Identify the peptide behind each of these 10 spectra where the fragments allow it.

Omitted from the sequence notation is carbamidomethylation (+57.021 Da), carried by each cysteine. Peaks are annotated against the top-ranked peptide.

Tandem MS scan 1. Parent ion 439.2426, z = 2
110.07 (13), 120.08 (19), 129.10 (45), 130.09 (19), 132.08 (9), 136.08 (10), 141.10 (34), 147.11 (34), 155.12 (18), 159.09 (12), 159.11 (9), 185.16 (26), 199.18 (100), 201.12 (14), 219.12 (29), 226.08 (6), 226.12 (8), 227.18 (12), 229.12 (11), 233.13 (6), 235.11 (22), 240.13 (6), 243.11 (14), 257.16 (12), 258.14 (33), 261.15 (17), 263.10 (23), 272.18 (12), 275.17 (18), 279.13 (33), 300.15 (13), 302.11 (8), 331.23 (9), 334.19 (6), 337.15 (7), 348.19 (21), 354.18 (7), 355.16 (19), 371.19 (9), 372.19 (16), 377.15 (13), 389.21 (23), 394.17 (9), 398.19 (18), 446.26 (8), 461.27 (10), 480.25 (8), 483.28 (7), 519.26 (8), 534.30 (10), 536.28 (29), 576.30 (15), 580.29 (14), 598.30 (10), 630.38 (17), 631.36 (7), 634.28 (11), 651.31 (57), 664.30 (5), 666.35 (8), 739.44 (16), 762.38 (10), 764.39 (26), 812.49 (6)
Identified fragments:
147.11	y1
275.17	y2
389.21	y3
536.28	y4
651.31	y5
764.39	y6
227.18	b2
129.10	y1-H2O
130.09	y1-NH3
257.16	y2-H2O
258.14	y2-NH3
372.19	y3-NH3
519.26	y4-NH3
634.28	y5-NH3
199.18	a2
377.15	int(DFN)
120.08	immonium F
Rank 1: LLDFNQK, secure
Mods: none; Elemental formula: C40H64N10O12; Precursor error: +0.1 ppm; Bonds covered: 6 of 6; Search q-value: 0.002

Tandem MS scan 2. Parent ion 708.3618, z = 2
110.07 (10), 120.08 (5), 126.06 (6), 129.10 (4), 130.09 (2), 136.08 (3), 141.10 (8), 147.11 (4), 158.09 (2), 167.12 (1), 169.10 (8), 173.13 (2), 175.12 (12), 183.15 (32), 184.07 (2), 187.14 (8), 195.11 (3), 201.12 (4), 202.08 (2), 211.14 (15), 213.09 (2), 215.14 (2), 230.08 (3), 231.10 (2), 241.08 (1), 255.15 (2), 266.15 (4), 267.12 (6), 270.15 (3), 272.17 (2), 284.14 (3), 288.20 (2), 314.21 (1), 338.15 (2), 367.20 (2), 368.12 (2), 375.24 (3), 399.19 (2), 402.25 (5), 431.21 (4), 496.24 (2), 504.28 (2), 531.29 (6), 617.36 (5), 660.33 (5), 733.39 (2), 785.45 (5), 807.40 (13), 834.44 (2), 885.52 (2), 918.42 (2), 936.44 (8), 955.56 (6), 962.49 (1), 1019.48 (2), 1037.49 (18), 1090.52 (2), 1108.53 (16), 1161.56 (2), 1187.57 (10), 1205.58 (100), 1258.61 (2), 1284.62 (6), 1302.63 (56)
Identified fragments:
175.12	y1
288.20	y2
402.25	y3
531.29	y4
660.33	y5
807.40	y6
936.44	y7
1037.49	y8
1108.53	y9
1205.58	y10
1302.63	y11
211.14	b2
158.09	y1-NH3
1019.48	y8-H2O
1090.52	y9-H2O
1187.57	y10-H2O
1284.62	y11-H2O
183.15	a2
141.10	int(PA-CO)
167.12	int(PP-CO)
169.10	int(PA)
195.11	int(PP)
213.09	int(TE-H2O)
231.10	int(TE)
266.15	int(PPA)
270.15	int(PAT)
367.20	int(PPAT)
399.19	int(PATE)
496.24	int(PPATE)
120.08	immonium F
Rank 1: LPPATEFEENLR, secure
Mods: none; Elemental formula: C63H98N16O21; Precursor error: -0.1 ppm; Bonds covered: 11 of 11; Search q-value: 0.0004

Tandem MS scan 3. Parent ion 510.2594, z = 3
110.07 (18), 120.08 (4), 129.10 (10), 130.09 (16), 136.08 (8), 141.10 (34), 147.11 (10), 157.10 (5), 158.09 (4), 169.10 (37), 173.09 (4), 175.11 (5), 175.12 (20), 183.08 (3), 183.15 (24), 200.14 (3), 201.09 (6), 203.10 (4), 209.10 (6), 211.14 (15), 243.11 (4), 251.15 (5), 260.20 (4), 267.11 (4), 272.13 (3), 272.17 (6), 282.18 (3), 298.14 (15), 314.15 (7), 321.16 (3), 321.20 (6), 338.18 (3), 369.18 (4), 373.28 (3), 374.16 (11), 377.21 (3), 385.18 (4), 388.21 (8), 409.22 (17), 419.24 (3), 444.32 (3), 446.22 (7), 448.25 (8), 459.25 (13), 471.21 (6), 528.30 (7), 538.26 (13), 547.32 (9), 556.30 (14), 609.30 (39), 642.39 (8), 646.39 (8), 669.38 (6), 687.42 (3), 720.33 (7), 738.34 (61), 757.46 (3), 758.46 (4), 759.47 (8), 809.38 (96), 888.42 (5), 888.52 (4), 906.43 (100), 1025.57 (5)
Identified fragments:
175.12	y1
377.21	y3
448.25	y4
547.32	y5
646.39	y6
759.47	y7
888.52	y8
1025.57	y9
203.10	b2
158.09	y1-NH3
175.11	a2
110.07	immonium H
Rank 1: TTDGEHEIVVATTR, probable
Mods: none; Elemental formula: C63H105N19O25; Precursor error: +2.3 ppm; Bonds covered: 9 of 13; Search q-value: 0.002

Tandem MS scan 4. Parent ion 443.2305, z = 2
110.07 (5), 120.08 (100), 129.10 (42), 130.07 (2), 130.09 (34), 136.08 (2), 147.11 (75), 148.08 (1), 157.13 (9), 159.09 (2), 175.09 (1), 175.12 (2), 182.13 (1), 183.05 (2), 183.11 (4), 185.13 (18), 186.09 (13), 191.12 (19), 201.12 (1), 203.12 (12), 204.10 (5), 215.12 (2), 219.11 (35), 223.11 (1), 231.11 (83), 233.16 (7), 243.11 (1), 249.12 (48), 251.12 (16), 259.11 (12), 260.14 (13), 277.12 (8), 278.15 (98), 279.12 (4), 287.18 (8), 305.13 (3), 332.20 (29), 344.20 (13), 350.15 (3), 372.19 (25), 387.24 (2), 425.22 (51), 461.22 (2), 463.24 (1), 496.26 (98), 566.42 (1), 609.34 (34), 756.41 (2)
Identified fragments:
147.11	y1
278.15	y2
425.22	y3
496.26	y4
609.34	y5
756.41	y6
277.12	b2
129.10	y1-H2O
130.09	y1-NH3
260.14	y2-H2O
259.11	b2-H2O
372.19	b3-H2O
249.12	a2
157.13	int(IA-CO)
185.13	int(IA)
191.12	int(AF-CO)
219.11	int(AF)
251.12	int(FM-CO)
279.12	int(FM)
332.20	int(FIA)
350.15	int(AFM)
463.24	int(IAFM)
120.08	immonium F
Rank 1: EFIAFMK, secure
Mods: none; Elemental formula: C43H64N8O10S; Precursor error: -0.2 ppm; Bonds covered: 6 of 6; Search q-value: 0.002

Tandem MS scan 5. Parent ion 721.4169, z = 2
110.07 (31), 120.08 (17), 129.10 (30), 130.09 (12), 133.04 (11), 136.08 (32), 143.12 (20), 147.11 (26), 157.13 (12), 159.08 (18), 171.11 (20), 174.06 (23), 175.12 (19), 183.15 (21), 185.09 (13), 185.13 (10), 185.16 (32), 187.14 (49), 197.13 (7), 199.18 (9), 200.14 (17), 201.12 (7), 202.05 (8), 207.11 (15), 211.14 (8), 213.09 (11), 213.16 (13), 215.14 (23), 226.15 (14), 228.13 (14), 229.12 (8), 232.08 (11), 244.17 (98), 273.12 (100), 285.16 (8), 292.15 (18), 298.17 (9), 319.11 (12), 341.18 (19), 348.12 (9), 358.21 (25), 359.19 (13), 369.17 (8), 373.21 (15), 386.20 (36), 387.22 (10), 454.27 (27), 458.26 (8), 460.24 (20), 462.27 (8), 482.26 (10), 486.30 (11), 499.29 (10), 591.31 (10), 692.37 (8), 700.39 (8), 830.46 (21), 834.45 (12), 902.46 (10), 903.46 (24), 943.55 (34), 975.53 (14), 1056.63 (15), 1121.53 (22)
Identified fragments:
147.11	y1
244.17	y2
359.19	y3
458.26	y4
830.46	y8
943.55	y9
1056.63	y10
159.08	b2
273.12	b3
386.20	b4
499.29	b5
129.10	y1-H2O
130.09	y1-NH3
226.15	y2-H2O
341.18	y3-H2O
482.26	b5-NH3
358.21	a4
285.16	int(GNI)
373.21	int(TTAV)
Rank 1: TGNILITTAVVDPK, uncertain; else TGNLIITTAVVDPK, uncertain

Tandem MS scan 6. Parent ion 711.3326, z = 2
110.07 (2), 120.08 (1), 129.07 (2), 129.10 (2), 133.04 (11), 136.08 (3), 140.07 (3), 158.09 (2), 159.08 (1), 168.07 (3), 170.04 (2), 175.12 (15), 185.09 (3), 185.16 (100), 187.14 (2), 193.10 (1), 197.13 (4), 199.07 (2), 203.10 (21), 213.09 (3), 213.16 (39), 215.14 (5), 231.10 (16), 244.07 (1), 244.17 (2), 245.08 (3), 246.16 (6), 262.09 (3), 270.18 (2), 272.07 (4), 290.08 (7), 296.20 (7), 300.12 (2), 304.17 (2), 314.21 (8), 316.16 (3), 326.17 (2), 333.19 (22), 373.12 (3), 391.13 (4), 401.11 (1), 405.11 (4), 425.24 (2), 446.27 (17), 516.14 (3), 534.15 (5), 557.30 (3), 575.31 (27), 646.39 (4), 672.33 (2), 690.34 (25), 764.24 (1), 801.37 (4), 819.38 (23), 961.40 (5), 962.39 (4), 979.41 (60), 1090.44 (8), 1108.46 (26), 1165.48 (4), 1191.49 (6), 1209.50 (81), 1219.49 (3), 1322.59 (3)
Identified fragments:
175.12	y1
246.16	y2
333.19	y3
446.27	y4
575.31	y5
690.34	y6
819.38	y7
979.41	y8
1108.46	y9
1209.50	y10
1322.59	y11
213.16	b2
314.21	b3
158.09	y1-NH3
316.16	y3-NH3
557.30	y5-H2O
672.33	y6-H2O
801.37	y7-H2O
961.40	y8-H2O
962.39	y8-NH3
1090.44	y9-H2O
1191.49	y10-H2O
296.20	b3-H2O
425.24	b4-H2O
185.16	a2
159.08	int(SA)
187.14	int(IT-CO)
197.13	int(IT-H2O)
203.10	int(TE-CO)
213.09	int(TE-H2O)
215.14	int(IT)
231.10	int(TE)
245.08	int(ED)
262.09	int(EC-CO)
272.07	int(EC-H2O)
290.08	int(EC)
373.12	int(TEC-H2O)
391.13	int(TEC)
405.11	int(CED)
534.15	int(ECED)
133.04	immonium C(cam)
Rank 1: VITECEDEISAR, secure
Mods: only the fixed ones; Elemental formula: C57H96N16O24S; Precursor error: +0.2 ppm; Bonds covered: 11 of 11; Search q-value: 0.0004

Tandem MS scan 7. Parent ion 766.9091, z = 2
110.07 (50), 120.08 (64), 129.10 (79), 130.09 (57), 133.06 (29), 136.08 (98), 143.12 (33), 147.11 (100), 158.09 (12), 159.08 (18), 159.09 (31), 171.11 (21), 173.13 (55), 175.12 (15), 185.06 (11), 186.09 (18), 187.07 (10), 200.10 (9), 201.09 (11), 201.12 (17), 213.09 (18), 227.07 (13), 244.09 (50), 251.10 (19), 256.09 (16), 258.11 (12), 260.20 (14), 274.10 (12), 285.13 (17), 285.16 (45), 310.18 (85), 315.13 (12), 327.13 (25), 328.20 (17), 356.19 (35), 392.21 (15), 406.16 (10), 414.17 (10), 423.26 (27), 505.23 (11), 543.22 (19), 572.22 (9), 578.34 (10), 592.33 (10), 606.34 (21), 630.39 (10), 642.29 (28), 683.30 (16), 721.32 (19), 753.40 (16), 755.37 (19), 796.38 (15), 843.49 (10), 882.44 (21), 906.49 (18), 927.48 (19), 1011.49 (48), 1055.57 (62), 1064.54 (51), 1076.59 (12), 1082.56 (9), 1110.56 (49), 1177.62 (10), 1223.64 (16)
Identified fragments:
147.11	y1
310.18	y2
423.26	y3
927.48	y7
1064.54	y8
1177.62	y9
171.11	b2
285.16	b3
356.19	b4
606.34	b6
753.40	b7
882.44	b8
1011.49	b9
1110.56	b10
1223.64	b11
129.10	y1-H2O
130.09	y1-NH3
143.12	a2
328.20	a4
578.34	a6
1082.56	a10
158.09	int(NA-CO)
186.09	int(NA)
285.13	int(HF)
406.16	int(FEE)
505.23	int(FEEV)
543.22	int(HFEE)
110.07	immonium H
120.08	immonium F
136.08	immonium Y
Rank 1: GLNALHFEEVIYK, secure
Mods: none; Elemental formula: C72H109N17O20; Precursor error: +0.1 ppm; Bonds covered: 11 of 12; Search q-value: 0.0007

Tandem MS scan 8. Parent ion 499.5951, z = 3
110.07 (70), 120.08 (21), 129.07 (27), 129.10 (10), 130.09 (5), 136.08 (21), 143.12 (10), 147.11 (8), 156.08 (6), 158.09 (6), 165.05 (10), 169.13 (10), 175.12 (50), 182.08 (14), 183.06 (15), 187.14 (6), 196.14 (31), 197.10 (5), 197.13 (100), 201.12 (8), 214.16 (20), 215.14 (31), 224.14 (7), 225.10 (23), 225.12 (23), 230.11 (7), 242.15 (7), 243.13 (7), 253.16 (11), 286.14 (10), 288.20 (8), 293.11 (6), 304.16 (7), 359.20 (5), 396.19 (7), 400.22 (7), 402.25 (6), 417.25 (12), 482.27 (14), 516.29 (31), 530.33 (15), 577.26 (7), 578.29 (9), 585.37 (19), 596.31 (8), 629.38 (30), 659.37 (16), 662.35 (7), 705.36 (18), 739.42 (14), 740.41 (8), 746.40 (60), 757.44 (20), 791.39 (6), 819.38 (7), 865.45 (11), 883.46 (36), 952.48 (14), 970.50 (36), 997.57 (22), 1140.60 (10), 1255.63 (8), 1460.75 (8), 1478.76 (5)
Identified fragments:
175.12	y1
304.16	y2
417.25	y3
530.33	y4
659.37	y5
746.40	y6
883.46	y7
970.50	y8
1140.60	y10
1255.63	y11
242.15	b2
158.09	y1-NH3
400.22	y3-NH3
865.45	y7-H2O
952.48	y8-H2O
224.14	b2-H2O
225.12	b2-NH3
396.19	b4-H2O
596.31	b6-H2O
214.16	a2
197.10	int(SH-CO)
201.12	int(IS)
215.14	int(EI-CO)
225.10	int(SH)
243.13	int(EI)
110.07	immonium H
Rank 1: QIDGISHSEILER, secure
Mods: none; Elemental formula: C63H105N19O23; Precursor error: +0.3 ppm; Bonds covered: 10 of 12; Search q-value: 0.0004

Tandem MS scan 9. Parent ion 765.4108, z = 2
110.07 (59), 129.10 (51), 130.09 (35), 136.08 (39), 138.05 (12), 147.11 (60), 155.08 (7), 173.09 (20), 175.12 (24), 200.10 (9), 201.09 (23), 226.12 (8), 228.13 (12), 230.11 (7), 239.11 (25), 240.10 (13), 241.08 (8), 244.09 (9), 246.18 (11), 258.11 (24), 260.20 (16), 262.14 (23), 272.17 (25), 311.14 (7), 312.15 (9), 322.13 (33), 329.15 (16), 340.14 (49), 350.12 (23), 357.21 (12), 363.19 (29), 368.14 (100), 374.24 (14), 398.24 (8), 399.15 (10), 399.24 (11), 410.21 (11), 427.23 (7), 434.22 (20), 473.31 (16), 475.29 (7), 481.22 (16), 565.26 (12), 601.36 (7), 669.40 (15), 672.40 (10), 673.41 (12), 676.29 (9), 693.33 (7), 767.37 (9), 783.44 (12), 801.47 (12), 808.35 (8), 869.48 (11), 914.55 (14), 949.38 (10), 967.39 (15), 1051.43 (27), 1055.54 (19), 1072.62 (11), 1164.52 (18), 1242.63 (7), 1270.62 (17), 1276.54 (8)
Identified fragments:
147.11	y1
260.20	y2
475.29	y4
869.48	b7
1055.54	b9
1270.62	b11
129.10	y1-H2O
130.09	y1-NH3
1242.63	y11-H2O
Rank 1: LREEVLEADSQIK, probable
Mods: none; Elemental formula: C65H112N18O24; Precursor error: -1.7 ppm; Bonds covered: 4 of 12; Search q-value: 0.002

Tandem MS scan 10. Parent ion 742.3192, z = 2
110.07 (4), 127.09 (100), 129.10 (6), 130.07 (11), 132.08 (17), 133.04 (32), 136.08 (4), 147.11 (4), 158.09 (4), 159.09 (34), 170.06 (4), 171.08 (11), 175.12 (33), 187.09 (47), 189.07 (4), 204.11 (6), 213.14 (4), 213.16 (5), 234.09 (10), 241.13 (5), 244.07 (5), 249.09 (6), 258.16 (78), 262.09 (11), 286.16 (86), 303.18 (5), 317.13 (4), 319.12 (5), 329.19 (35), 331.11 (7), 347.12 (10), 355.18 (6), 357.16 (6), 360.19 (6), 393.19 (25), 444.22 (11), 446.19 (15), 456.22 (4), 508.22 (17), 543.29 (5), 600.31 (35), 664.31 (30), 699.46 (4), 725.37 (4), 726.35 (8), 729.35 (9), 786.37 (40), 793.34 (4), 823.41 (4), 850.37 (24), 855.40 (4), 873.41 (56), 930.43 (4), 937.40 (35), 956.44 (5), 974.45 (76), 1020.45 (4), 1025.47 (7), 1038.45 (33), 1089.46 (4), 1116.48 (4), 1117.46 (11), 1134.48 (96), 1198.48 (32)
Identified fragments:
175.12	y1
393.19	y3
508.22	y4
664.31	y6
793.34	y7
850.37	y8
937.40	y9
1038.45	y10
1198.48	y11
286.16	b2
446.19	b3
158.09	y1-NH3
329.19	y3-CH4SO
444.22	y4-CH4SO
543.29	y5-CH4SO
600.31	y6-CH4SO
729.35	y7-CH4SO
786.37	y8-CH4SO
873.41	y9-CH4SO
974.45	y10-CH4SO
1134.48	y11-CH4SO
258.16	a2
133.04	immonium C(cam)
159.09	immonium W
Rank 1: VWCTSGEGVDAM[Oxidation]R, secure
Mods: oxidation on M12; Elemental formula: C60H94N18O22S2; Precursor error: +0.5 ppm; Bonds covered: 9 of 12; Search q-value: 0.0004

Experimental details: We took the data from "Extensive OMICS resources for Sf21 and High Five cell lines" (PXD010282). Organisms in this study: Spodoptera frugiperda and Trichoplusia ni. Enzyme: trypsin. Note that fragments of known charge are reported as if singly charged.